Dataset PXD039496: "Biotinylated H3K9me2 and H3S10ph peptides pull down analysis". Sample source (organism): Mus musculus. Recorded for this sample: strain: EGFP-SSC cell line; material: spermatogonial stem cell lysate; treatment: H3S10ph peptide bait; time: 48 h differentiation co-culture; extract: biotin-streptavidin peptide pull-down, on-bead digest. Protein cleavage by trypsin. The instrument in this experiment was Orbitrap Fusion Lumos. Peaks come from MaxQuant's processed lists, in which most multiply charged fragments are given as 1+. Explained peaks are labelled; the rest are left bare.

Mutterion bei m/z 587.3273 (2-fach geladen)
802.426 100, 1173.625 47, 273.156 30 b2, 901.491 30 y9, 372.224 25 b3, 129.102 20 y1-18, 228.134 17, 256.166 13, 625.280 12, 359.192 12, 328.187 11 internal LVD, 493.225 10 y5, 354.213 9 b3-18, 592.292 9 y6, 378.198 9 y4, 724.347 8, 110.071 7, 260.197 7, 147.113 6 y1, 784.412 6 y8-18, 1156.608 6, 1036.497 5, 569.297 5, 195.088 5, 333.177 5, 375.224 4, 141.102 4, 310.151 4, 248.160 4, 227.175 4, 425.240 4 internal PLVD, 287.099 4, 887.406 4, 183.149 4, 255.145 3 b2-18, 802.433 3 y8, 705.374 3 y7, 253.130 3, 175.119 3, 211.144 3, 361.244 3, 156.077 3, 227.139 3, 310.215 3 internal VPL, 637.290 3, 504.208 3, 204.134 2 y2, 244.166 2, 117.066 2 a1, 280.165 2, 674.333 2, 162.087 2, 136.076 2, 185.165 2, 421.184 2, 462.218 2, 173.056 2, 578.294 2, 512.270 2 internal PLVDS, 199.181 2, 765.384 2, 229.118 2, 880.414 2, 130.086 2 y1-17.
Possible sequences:
1) [Carbamidomethyl]-SKVPLVDSSGK | 0.65
Observed mass: 1172.640 Da